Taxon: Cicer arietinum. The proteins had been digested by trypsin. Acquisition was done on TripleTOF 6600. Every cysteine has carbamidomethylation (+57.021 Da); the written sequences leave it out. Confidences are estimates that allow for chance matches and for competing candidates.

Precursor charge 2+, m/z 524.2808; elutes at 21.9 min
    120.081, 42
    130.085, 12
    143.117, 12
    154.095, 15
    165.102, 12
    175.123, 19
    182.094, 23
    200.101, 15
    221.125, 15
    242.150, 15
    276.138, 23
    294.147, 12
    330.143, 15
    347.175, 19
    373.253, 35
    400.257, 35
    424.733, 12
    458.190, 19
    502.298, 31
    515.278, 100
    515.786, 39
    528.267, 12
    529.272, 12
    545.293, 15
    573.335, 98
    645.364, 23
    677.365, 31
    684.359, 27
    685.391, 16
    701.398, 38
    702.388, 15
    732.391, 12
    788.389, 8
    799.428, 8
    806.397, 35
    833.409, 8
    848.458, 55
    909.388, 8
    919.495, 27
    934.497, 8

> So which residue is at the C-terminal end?
R, arginine.

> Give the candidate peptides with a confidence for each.
QAFQAEVVR (0.99)

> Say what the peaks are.
373.253 (y3), 502.298 (y4), 573.335 (y5), 701.398 (y6), 848.458 (y7), 424.733 (y7 2+), 919.495 (y8), 200.101 (b2), 347.175 (b3), 684.359 (y6-NH3), 182.094 (b2-H2O), 330.143 (b3-NH3), 528.267 (b5-H2O), 515.278 (precursor-H2O 2+), 120.081 (Imm-F)